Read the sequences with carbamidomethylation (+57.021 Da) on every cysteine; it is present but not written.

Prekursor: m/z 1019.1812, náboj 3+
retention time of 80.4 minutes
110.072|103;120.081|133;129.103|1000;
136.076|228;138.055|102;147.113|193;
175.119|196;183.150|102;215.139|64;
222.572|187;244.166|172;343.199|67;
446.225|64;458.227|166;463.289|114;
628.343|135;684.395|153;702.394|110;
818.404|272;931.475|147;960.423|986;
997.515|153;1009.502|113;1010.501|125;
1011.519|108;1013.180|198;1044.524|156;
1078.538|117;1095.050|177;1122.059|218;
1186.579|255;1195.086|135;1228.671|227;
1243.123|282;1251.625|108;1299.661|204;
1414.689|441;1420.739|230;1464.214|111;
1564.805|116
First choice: KVDDLLESYMGIRDPELASTMVETSKK (firm, 99%)
Elemental formula: C131H219N33O46S2
Theoretical neutral mass: 3054.5253 Da
Share of listed intensity explained: 55%
Bonds covered: 12 of 26
Protein's organism: Homo sapiens
Residues the ladder does not order: Y9-M10, G11-D14, P15-E23, T24-K26
Fragment assignments: y1-H2O 129.10; y25 2+ 1414.69; y22 2+ 1243.12; b14 2+ 818.40; y21 2+ 1186.58; y13 1420.74; imm(Y) 136.08; y20 2+ 1122.06; y23 2+ 1299.66; precursor-H2O 3+ 1013.18; y1 147.11; b4 458.23; b6 684.40; y17 2+ 931.48; y19 2+ 1078.54; y4 463.29; y26 2+ 1464.21; b3 343.20; ETSK internal 446.23

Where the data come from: Source organism: Homo sapiens. Sample conditions: material: kidney tissue; method: LC-MS/MS, Q Exactive HF. The protease used was trypsin. Dissociation method: HCD.